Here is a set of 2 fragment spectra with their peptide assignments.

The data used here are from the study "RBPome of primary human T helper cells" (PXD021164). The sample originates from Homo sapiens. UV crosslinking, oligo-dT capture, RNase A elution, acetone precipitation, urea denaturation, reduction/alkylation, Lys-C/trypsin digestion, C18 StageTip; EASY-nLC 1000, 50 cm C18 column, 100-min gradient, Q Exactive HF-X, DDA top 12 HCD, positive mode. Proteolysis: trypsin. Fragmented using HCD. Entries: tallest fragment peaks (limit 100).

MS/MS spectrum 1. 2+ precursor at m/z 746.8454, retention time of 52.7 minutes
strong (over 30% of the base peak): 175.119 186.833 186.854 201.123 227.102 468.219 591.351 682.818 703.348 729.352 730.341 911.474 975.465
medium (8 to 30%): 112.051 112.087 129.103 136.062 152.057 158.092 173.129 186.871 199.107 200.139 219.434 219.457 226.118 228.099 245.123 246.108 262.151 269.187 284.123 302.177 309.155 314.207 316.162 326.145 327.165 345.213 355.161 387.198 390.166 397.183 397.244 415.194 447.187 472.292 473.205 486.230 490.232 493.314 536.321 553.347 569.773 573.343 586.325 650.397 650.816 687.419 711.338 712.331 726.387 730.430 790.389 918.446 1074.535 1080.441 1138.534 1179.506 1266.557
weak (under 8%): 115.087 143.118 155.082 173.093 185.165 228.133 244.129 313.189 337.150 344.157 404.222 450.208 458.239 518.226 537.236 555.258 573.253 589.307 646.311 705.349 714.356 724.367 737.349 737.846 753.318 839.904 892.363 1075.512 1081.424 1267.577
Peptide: AGPEYGQGM(ox)NPISR, 99%
Assigned peaks:
m/z 175.12: y1 +R
m/z 262.15: y2 +S
m/z 472.29: y4 +PI
m/z 586.33: y5 +N
m/z 790.39: y7 +GM(ox)
m/z 918.45: y8 +Q
m/z 975.47: y9 +G
m/z 1138.53: y10 +Y
m/z 569.77: y10++
m/z 1267.58: y11 +E
m/z 682.82: y12++ +P
m/z 226.12: b3 +AGP
m/z 355.16: b4 +E
m/z 518.23: b5 +Y
m/z 158.09: y1-NH3
m/z 245.12: y2-NH3
m/z 726.39: y7-CH4SO
m/z 911.47: y9-CH4SO
m/z 1074.54: y10-CH4SO
m/z 650.82: y12-CH4SO++
m/z 337.15: b4-H2O
m/z 327.17: a4
m/z 490.23: a5
m/z 737.85: prec-H2O++
m/z 284.12: internal GPE
m/z 390.17: internal PEY
m/z 447.19: internal GPEY
m/z 112.09: imm. R-NH3

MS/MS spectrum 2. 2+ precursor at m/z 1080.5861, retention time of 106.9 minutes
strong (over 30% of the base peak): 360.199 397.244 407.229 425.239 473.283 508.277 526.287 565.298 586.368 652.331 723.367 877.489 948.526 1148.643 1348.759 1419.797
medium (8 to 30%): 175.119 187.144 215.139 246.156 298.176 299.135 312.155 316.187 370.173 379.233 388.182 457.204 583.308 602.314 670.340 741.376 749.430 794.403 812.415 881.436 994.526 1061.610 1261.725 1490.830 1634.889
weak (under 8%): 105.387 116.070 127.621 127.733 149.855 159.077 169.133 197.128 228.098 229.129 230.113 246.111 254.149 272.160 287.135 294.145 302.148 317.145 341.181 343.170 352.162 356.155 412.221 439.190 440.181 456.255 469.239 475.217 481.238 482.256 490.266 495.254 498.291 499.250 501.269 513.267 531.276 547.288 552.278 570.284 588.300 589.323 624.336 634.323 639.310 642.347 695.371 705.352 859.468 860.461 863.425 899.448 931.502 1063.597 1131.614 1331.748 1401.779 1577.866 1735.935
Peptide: (pyro)-QVTITGSAASISLAQYLINAR, 99%
Assigned peaks:
m/z 175.12: y1 +R
m/z 246.16: y2 +A
m/z 360.20: y3 +N
m/z 473.28: y4 +I
m/z 586.37: y5 +L
m/z 749.43: y6 +Y
m/z 877.49: y7 +Q
m/z 948.53: y8 +A
m/z 1061.61: y9 +L
m/z 1148.64: y10 +S
m/z 1261.73: y11 +I
m/z 1348.76: y12 +S
m/z 1419.80: y13 +A
m/z 1490.83: y14 +A
m/z 1577.87: y15 +S
m/z 1634.89: y16 +G
m/z 1735.94: y17 +T
m/z 312.16: b3 +(pyro)-QVT
m/z 425.24: b4 +I
m/z 526.29: b5 +T
m/z 583.31: b6 +G
m/z 670.34: b7 +S
m/z 741.38: b8 +A
m/z 812.42: b9 +A
m/z 899.45: b10 +S
m/z 229.13: y2-NH3
m/z 343.17: y3-NH3
m/z 456.26: y4-NH3
m/z 860.46: y7-NH3
m/z 931.50: y8-NH3
m/z 1131.61: y10-NH3
m/z 1401.78: y13-H2O
m/z 859.47: y17-H2O++
m/z 294.15: b3-H2O
m/z 407.23: b4-H2O
m/z 508.28: b5-H2O
m/z 565.30: b6-H2O
m/z 652.33: b7-H2O
m/z 723.37: b8-H2O
m/z 794.40: b9-H2O
m/z 881.44: b10-H2O
m/z 994.53: b11-H2O
m/z 397.24: a4
m/z 498.29: a5
m/z 642.35: a7
m/z 159.08: internal TG
m/z 187.14: internal TI-CO
m/z 197.13: internal TI-H2O
m/z 215.14: internal TI
m/z 230.11: internal SAA
m/z 254.15: internal ITG-H2O
m/z 272.16: internal ITG
m/z 287.14: internal GSAA
m/z 298.18: internal TIT-H2O
m/z 316.19: internal TIT
m/z 317.15: internal TGSA